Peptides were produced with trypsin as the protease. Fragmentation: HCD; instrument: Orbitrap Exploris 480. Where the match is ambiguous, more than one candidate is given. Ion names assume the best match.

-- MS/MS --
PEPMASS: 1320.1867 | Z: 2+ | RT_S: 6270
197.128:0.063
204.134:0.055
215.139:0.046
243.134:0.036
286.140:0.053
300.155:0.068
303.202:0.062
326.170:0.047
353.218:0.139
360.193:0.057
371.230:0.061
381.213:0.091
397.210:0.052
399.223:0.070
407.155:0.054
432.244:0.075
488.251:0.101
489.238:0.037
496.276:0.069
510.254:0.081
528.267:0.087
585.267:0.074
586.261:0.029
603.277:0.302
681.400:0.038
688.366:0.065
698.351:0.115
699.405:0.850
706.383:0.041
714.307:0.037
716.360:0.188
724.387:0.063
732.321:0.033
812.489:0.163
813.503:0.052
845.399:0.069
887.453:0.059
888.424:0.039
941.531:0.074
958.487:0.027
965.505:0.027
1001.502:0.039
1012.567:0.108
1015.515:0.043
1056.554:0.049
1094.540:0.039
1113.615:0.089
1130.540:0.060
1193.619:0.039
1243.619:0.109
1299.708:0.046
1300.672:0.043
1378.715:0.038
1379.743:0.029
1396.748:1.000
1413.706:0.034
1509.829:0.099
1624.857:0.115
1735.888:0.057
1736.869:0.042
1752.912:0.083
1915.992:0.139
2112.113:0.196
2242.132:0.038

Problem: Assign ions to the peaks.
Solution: 197.128 [int(PV)], 204.134 [y2], 215.139 [a2], 243.134 [b2], 286.140 [int(GVE)], 300.155 [b3], 303.202 [y3], 326.170 [int(VEP)], 360.193 [int(PVY)], 371.230 [a4], 381.213 [b4-H2O], 397.210 [int(ELPG)], 399.223 [b4], 407.155 [int(YQD)], 432.244 [y4], 488.251 [int(PVYQ)], 496.276 [int(PGLEV)], 510.254 [b5-H2O], 528.267 [b5], 585.267 [int(PWTAE)], 603.277 [int(PVYQD)], 681.400 [y7-H2O], 698.351 [int(PWTAEL)], 699.405 [y7], 706.383 [b7-H2O], 716.360 [int(PVYQDI)], 724.387 [b7], 812.489 [y8], 887.453 [b8], 941.531 [y9], 958.487 [y17(2+)], 1012.567 [y10], 1015.515 [b9], 1056.554 [y19(2+)], 1113.615 [y11], 1130.540 [b10], 1243.619 [b11], 1396.748 [y13], 1509.829 [y14], 1624.857 [y15], 1735.888 [y16-NH3], 1752.912 [y16], 1915.992 [y17], 2112.113 [y19]

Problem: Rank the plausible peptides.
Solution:
* EIGVEPVYQDIPWTAELPGLEVGK (99%)

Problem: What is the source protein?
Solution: Amino acid ABC transporter substrate-binding protein, PAAT family (Pden_0716, A1AZY4), residues 70 to 93.

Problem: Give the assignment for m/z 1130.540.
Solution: m/z 1130.540, ion b10, the first 10 residues (EIGVEPVYQD), charge 1+.